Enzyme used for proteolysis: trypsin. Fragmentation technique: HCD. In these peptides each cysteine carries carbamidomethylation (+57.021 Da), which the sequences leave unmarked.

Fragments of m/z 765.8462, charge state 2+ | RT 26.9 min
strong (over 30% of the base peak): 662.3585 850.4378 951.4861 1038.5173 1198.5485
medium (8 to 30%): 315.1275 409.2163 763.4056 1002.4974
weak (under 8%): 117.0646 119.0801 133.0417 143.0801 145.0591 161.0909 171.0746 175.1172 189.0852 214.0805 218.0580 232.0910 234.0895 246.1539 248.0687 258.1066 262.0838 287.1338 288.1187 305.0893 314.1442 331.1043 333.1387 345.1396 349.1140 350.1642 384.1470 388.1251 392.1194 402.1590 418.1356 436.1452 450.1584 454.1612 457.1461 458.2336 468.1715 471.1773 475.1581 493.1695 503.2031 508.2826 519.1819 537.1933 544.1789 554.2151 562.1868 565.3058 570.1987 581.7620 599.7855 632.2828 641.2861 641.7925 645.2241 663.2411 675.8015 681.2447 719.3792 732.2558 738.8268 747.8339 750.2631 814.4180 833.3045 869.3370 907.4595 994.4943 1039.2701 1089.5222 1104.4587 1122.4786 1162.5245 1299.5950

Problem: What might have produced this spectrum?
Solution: GSSTCSTSTPGVYAR (0.99)

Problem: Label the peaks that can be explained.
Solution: y1 (175.1172) | y2 (246.1539) | y3 (409.2163) | y4 (508.2826) | y5 (565.3058) | y6 (662.3585) | y7 (763.4056) | y8 (850.4378) | y9 (951.4861) | y10 (1038.5173) | y11 (1198.5485) | y11²⁺ (599.7855) | y12 (1299.5950) | b2 (145.0591) | b3 (232.0910) | b4 (333.1387) | b5 (493.1695) | b7 (681.2447) | b9 (869.3370) | b12 (1122.4786) | y12-H2O²⁺ (641.2861) | y12-NH3²⁺ (641.7925) | b3-H2O (214.0805) | b4-H2O (315.1275) | b5-H2O (475.1581) | b6-H2O (562.1868) | b7-H2O (663.2411) | b8-H2O (750.2631) | b12-H2O (1104.4587) | a2 (117.0646) | internal ST-CO (161.0909) | internal ST-H2O (171.0746) | internal ST (189.0852) | internal TC-CO (234.0895) | internal CS (248.0687) | internal TC (262.0838) | internal STC-H2O (331.1043) | internal STC (349.1140) | internal SSTC (436.1452) | C(cam) immonium (133.0417)

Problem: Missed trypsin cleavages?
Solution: No missed sites.